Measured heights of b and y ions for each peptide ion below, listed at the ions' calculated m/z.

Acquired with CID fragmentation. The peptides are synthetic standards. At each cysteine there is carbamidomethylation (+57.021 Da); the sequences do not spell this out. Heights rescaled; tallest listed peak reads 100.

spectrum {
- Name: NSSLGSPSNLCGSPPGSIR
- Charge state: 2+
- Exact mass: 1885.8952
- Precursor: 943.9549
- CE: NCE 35
mass/charge, RA %, assignment
288.203, 1.4, y2
289.114, 0.2, b3
375.235, 1.6, y3
402.198, 0.6, b4
432.257, 1.4, y4
459.220, 1.3, b5
522.269, 0.1, y10²⁺
529.309, 8.1, y5
546.252, 4.1, b6
579.290, 0.4, y11²⁺
626.362, 100.0, y6
643.305, 0.6, b7
671.333, 8.5, y13²⁺
713.394, 6.3, y7
714.849, 3.3, y14²⁺
730.337, 2.0, b8
743.359, 4.9, y15²⁺
770.416, 17.9, y8
799.901, 12.2, y16²⁺
843.417, 15.1, y17²⁺
844.380, 2.0, b9
886.933, 4.9, y18²⁺
930.446, 19.3, y9
957.464, 3.8, b10
1043.530, 8.7, y10
1117.494, 4.2, b11
1157.573, 7.3, y11
1174.516, 2.1, b12
1244.605, 21.8, y12
1261.548, 26.0, b13
1341.658, 60.0, y13
1358.600, 1.4, b14
1428.690, 7.9, y14
1455.653, 0.2, b15
1485.711, 16.4, y15
1512.675, 1.6, b16
1598.796, 1.2, y16
1599.707, 1.8, b17
1685.828, 0.3, y17
1712.791, 2.5, b18
}

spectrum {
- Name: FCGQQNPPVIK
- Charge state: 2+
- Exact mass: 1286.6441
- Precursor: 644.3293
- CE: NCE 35
mass/charge, RA %, assignment
260.197, 15.6, y2
277.189, 0.6, y5²⁺
308.106, 20.2, b2
334.211, 0.3, y6²⁺
359.265, 2.2, y3
365.128, 2.2, b3
398.240, 0.6, y7²⁺
456.318, 18.7, y4
490.780, 3.5, y9²⁺
493.186, 9.2, b4
553.371, 100.0, y5
570.795, 20.9, y10²⁺
621.245, 22.2, b5
667.414, 25.9, y6
735.288, 34.5, b6
795.472, 21.1, y7
832.341, 4.8, b7
923.531, 6.2, y8
929.393, 1.7, b8
980.552, 70.4, y9
1028.462, 22.1, b9
1140.583, 3.1, y10
1141.546, 19.8, b10
}

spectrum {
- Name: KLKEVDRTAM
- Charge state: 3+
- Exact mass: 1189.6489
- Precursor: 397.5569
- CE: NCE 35
mass/charge, RA %, assignment
150.058, 26.6, y1
221.095, 3.0, y2
242.186, 4.9, b2
250.166, 1.1, b4²⁺
297.139, 1.1, y5²⁺
299.700, 4.5, b5²⁺
322.143, 1.7, y3
346.673, 4.8, y6²⁺
357.213, 6.0, b6²⁺
370.281, 14.9, b3
411.195, 0.8, y7²⁺
435.264, 2.9, b7²⁺
475.242, 15.1, y8²⁺
478.244, 11.5, y4
485.788, 2.4, b8²⁺
499.324, 6.7, b4
521.306, 70.6, b9²⁺
531.784, 100.0, y9²⁺
593.271, 20.2, y5
598.392, 0.6, b5
692.340, 4.2, y6
713.419, 0.4, b6
821.382, 3.4, y7
869.520, 0.1, b7
970.568, 0.1, b8
}

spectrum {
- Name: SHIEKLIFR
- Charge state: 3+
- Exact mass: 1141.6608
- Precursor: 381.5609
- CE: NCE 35
mass/charge, RA %, assignment
169.595, 0.1, b3²⁺
175.119, 3.4, y1
218.139, 2.8, y3²⁺
225.098, 51.2, b2
274.681, 23.6, y4²⁺
298.164, 1.9, b5²⁺
322.187, 64.0, y2
338.182, 27.3, b3
338.729, 27.3, y5²⁺
354.706, 30.7, b6²⁺
403.250, 6.6, y6²⁺
411.248, 11.4, b7²⁺
435.271, 73.0, y3
459.792, 100.0, y7²⁺
467.225, 21.5, b4
484.782, 7.4, b8²⁺
528.322, 3.5, y8²⁺
548.355, 23.2, y4
595.320, 22.8, b5
676.450, 5.7, y5
708.404, 4.0, b6
805.493, 1.0, y6
}

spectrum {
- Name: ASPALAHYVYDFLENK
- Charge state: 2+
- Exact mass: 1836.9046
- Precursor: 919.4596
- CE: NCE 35
mass/charge, RA %, assignment
261.156, 1.7, y2
327.166, 2.2, b4
390.198, 4.4, y3
406.208, 0.3, b8²⁺
440.250, 4.4, b5
455.743, 0.2, b9²⁺
503.282, 5.3, y4
511.287, 6.5, b6
514.258, 0.1, y8²⁺
537.274, 0.1, b10²⁺
594.788, 0.9, b11²⁺
648.346, 11.3, b7
650.351, 40.7, y5
664.320, 4.5, y10²⁺
668.322, 3.4, b12²⁺
699.838, 2.2, y11²⁺
724.864, 1.1, b13²⁺
756.380, 8.4, y12²⁺
765.378, 10.4, y6
789.385, 2.1, b14²⁺
791.899, 0.7, y13²⁺
811.410, 17.4, b8
840.425, 100.0, y14²⁺
846.407, 1.6, b15²⁺
883.941, 4.2, y15²⁺
910.478, 61.2, b9
928.441, 12.8, y7
1027.510, 23.3, y8
1073.542, 10.6, b10
1188.568, 33.4, b11
1190.573, 40.2, y9
1327.632, 42.8, y10
1335.637, 11.0, b12
1398.669, 24.9, y11
1448.721, 12.1, b13
1511.753, 4.3, y12
1577.763, 16.3, b14
1582.790, 1.8, y13
1679.843, 0.7, y14
1691.806, 2.4, b15
}

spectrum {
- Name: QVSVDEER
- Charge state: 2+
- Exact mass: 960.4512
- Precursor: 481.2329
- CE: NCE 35
mass/charge, RA %, assignment
175.119, 9.6, y1
228.134, 9.9, b2
304.162, 17.6, y2
315.166, 1.6, b3
324.153, 2.3, y5²⁺
367.669, 24.3, y6²⁺
414.235, 1.5, b4
417.204, 2.0, y7²⁺
433.204, 22.1, y3
529.262, 1.9, b5
548.231, 100.0, y4
647.299, 10.7, y5
658.304, 1.6, b6
734.332, 39.6, y6
787.347, 6.9, b7
833.400, 0.3, y7
}